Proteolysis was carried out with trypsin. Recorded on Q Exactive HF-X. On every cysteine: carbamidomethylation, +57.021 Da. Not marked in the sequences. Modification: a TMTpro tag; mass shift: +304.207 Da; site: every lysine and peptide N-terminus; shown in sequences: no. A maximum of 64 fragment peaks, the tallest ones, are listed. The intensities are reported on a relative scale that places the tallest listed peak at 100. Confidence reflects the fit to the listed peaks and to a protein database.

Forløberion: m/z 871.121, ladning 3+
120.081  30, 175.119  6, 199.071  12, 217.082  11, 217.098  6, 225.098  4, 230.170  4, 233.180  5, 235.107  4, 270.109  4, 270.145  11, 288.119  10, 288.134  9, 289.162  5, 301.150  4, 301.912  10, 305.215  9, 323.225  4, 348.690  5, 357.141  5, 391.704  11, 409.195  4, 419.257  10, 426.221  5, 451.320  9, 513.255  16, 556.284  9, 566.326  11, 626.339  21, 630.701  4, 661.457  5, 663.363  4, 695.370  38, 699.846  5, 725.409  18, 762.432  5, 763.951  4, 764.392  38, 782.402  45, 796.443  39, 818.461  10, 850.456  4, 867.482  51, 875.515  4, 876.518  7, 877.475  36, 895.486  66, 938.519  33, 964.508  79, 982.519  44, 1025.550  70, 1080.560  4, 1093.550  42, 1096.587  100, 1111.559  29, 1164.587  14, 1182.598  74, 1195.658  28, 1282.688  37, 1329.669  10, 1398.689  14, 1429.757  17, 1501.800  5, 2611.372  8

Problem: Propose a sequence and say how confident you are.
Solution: NFESLSEAFSVASAAAVLSHNR [near certain]

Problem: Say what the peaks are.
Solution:
y11+	1096.587
b6-H2O+	964.508
b8+	1182.598
y10+	1025.550
b5+	895.486
y8+	867.482
b4+	782.402
b6+	982.519
b7-H2O+	1093.550
y7+	796.443
b4-H2O+	764.392
b3+	695.370
y13+	1282.688
b5-H2O+	877.475
y9+	938.519
F immonium	120.081
b7+	1111.559
y12+	1195.658
y5+	626.339
y6+	725.409
y14+	1429.757
y4+	513.255
b10-H2O+	1398.689
b8-H2O+	1164.587
internal ES-H2O	199.071
internal ES	217.082
b2+	566.326
b1+	419.257
b9+	1329.669
internal SEA	288.119
whole tag	305.215
internal FS-H2O	217.098
y1+	175.119
y2+	289.162
y3+	426.221
internal FS	235.107
y8-NH3+	850.456
internal SH	225.098
y3-NH3+	409.195
internal ASAA	301.150
internal SEA-H2O	270.109